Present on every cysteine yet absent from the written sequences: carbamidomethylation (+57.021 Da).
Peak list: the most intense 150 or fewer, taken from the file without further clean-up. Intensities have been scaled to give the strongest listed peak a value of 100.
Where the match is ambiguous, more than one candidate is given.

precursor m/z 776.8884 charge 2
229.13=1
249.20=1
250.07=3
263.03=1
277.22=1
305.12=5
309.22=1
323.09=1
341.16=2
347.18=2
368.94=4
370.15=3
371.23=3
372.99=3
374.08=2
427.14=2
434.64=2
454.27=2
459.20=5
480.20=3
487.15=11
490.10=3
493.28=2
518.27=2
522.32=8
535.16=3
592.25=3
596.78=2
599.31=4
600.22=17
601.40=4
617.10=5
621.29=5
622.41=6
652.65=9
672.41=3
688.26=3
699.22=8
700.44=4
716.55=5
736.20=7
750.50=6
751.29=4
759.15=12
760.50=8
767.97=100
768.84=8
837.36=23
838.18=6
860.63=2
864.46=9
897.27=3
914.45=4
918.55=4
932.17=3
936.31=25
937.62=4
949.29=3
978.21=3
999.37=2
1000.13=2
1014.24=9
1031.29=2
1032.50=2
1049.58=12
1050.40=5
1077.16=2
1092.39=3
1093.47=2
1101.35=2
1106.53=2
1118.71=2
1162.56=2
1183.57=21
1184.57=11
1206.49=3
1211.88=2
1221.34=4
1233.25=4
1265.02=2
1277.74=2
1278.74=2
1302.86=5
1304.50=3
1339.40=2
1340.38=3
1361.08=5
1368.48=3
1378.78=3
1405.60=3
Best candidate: QM(ox)DIIVSEVSM(ox)IR
ID confidence: secure
PTMs: oxidation on M2 and oxidation on M11; Elemental formula: C64H113N17O23S2; Theoretical neutral mass: 1551.7637 Da; Matched intensity: 50%; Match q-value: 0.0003; Taxon: Homo sapiens; Stretches of unproven order: Q1-M2, S10-I12
Ions assigned:
m/z 487.15: b4-NH3
m/z 522.32: y4
m/z 599.31: b5-H2O
m/z 600.22: b5-NH3
m/z 601.40: b5-NH3 M+1
m/z 621.29: y5
m/z 699.22: b6-NH3
m/z 716.55: b6
m/z 750.50: y6
m/z 767.97: precursor-H2O²⁺
m/z 837.36: y7
m/z 838.18: y7 M+1
m/z 914.45: b8-H2O
m/z 918.55: y8-H2O
m/z 936.31: y8
m/z 1049.58: y9
m/z 1050.40: y9 M+1
m/z 1162.56: y10
m/z 1277.74: y11
m/z 1378.78: b12

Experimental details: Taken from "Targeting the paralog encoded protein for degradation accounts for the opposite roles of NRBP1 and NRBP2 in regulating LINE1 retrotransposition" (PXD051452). Derived from Homo sapiens. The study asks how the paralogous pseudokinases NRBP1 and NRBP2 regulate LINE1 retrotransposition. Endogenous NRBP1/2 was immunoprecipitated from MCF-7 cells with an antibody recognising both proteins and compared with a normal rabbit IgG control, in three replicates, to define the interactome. Conditions of this sample: strain: MCF-7; material: cells; extract: immunoprecipitate, in-gel trypsin digest. The digestion used trypsin. Fragment tolerance: 0.5 m/z.